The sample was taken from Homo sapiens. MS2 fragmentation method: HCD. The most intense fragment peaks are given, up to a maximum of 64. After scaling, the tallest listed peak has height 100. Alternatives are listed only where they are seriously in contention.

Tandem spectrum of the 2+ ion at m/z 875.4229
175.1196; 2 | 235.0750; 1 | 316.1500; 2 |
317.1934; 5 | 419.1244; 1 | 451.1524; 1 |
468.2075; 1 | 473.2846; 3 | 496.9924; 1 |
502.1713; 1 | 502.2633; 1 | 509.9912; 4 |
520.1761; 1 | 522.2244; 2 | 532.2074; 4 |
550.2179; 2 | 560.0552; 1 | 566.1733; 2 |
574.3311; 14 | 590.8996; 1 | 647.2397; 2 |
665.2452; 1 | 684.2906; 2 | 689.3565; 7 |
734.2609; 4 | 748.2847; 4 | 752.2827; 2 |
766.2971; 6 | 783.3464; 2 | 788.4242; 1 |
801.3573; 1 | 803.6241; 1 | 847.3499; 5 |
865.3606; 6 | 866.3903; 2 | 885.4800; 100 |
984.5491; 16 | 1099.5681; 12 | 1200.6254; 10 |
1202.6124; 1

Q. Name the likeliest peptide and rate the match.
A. LSDSM(+15.99)TDVPVDTGVAAR
Confidence: 0.99

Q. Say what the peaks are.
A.
| m/z | ion |
|---|---|
| 175.1196 | y1 |
| 235.0750 | internal SM(+15.99) |
| 316.1500 | b3 |
| 317.1934 | y3 |
| 451.1524 | internal DSM(+15.99)T |
| 473.2846 | y5 |
| 522.2244 | a5 |
| 532.2074 | b5-18 |
| 550.2179 | b5 |
| 574.3311 | y6 |
| 689.3565 | y7 |
| 748.2847 | b7-18 |
| 766.2971 | b7 |
| 788.4242 | y8 |
| 801.3573 | b8-64 |
| 847.3499 | b8-18 |
| 865.3606 | b8 |
| 885.4800 | y9 |
| 984.5491 | y10 |
| 1099.5681 | y11 |
| 1200.6254 | y12 |

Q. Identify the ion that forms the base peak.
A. m/z 885.4800 corresponds to y9, i.e. the last 9 residues (PVDTGVAAR), charge 1+.

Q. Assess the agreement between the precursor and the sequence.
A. Theoretical m/z 875.4198; mass error +3.5 ppm.

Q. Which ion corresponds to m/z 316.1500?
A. Peak m/z 316.1500 -> b3: the first 3 residues (LSD), charge 1+.